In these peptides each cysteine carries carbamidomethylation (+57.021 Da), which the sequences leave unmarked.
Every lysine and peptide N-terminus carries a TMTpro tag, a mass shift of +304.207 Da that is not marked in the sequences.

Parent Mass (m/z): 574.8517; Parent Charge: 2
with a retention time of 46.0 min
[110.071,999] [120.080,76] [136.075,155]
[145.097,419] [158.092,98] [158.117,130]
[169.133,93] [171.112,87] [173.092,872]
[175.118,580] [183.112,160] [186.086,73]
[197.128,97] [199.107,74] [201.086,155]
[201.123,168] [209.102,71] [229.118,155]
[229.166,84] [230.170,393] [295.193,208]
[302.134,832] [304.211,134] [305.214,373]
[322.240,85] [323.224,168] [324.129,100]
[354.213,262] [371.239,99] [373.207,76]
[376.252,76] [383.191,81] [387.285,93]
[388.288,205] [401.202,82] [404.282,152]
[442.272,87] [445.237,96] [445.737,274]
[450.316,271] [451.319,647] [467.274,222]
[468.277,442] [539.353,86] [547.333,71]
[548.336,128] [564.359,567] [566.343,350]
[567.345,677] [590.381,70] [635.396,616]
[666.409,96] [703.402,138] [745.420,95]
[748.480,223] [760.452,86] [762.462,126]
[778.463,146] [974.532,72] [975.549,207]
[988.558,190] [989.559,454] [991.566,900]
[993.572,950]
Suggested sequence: VVSSTPVR
Confidence: 0.90
Elemental formula: C44[13C]7H90N12[15N]2O15
Theoretical neutral mass: 1147.6886 Da
Precursor mass error: +0.2 ppm
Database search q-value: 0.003
From protein: G2 and S phase-expressed protein 1 (Gtse1, Q8R080)
Protein positions: 483-490
Species: Mus musculus
Stretches of unproven order: V2-S3, S4-T5, P6-V7
Fragment assignments: {"175.118": "y1", "305.214": "whole tag", "566.343": "prec-NH3++", "354.213": "y3-NH3", "404.282": "b1", "778.463": "b5", "371.239": "y3", "158.092": "y1-NH3", "745.420": "y7", "760.452": "b5-H2O", "590.381": "b3"}

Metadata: Biological source: Mus musculus. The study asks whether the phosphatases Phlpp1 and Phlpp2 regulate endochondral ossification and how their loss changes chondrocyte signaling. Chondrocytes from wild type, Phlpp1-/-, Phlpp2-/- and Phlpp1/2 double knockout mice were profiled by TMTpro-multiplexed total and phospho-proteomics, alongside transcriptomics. Recorded for this sample: material: chondrocytes; extract: total protein (unenriched); fraction: 05. The peptides come from proteins digested with trypsin. Measurements were performed with Orbitrap Fusion Lumos as the instrument.